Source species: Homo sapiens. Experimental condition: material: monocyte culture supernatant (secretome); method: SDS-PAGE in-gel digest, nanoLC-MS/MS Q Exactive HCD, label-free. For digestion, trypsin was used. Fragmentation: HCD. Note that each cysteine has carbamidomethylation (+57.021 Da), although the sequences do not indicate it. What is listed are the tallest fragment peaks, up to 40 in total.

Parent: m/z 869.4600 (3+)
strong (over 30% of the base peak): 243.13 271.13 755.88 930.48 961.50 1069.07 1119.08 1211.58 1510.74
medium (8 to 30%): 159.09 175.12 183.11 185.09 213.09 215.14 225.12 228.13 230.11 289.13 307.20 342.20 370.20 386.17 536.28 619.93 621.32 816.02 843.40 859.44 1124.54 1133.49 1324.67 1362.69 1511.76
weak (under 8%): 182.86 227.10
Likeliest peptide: [Acetyl]-DLVTTLGGALLWLSGHAGTQAQGAAR, 0.90
Modifications: acetylation on the N-terminus
Formula: C114H184N34O36
Explained intensity: 74%
Cleavages seen: 10 of 25
From protein: Thymidine phosphorylase (TYMP, P19971)
Residues: 304-329
Annotation:
- Imm-W, 159.09
- y1+, 175.12
- int(TL), 215.14
- int(LGG), 228.13
- int(TQ), 230.11
- a2+, 243.13
- b2+, 271.13
- a3+, 342.20
- b3+, 370.20
- y15++, 755.88
- y9+, 859.44
- y10+, 930.48
- y20++, 961.50
- y23++, 1119.08
- y12+, 1124.54
- y13+, 1211.58
- y14+, 1324.67
- y15+, 1510.74